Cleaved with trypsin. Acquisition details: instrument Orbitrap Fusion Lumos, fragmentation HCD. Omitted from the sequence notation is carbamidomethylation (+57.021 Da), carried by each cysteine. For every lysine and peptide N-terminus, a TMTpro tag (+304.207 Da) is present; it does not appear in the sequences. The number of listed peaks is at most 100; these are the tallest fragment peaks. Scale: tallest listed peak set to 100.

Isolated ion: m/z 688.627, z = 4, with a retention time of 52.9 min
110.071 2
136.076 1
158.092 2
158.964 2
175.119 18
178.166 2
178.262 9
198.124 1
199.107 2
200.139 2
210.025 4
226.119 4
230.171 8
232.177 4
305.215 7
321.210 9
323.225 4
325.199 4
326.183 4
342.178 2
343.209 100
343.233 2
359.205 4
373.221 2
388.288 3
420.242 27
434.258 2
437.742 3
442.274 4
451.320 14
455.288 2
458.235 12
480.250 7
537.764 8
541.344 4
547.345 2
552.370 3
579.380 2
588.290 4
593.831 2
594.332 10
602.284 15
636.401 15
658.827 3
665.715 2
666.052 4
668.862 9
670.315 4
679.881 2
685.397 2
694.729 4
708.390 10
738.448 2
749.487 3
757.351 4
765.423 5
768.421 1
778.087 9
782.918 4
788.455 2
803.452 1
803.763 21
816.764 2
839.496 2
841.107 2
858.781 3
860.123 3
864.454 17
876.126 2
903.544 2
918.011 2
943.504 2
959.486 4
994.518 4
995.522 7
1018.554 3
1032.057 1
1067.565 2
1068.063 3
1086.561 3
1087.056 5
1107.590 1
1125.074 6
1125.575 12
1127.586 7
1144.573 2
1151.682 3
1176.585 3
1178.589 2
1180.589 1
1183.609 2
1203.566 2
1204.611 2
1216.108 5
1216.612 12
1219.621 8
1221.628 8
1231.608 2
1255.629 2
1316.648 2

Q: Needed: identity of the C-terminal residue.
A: The residue is arginine (R).

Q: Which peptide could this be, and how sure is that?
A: N[+0.9840]GKYDLDFKSPDDPAR 99%

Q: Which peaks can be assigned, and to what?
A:
  175.119 y(1)
  343.209 y(3)
  458.235 y(4)
  670.315 y(6)
  757.351 y(7)
  668.862 y(9)^2
  782.918 y(11)^2
  778.087 y(15)^3
  420.242 b(1)
  455.288 b(3)^2
  594.332 b(5)^2
  708.390 b(7)^2
  665.715 b(9)^3
  694.729 b(10)^3
  765.423 b(12)^3
  803.763 b(13)^3
  158.092 y(1)-NH3
  325.199 y(3)-H2O
  326.183 y(3)-NH3
  768.421 GKYD internal
  136.076 Imm-Y
  305.215 tag ion
  666.052 b(9)^3 M+1

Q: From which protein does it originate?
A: Beta-enolase (Eno3, P21550), residues 254 to 269.

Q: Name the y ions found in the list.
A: y1, y3, y4, y6, y7, y9, y11 and y15.

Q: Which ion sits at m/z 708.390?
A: The ion at m/z 708.390 is b(7)^2, corresponding to the first 7 residues (NGKYDLD), charge 2+.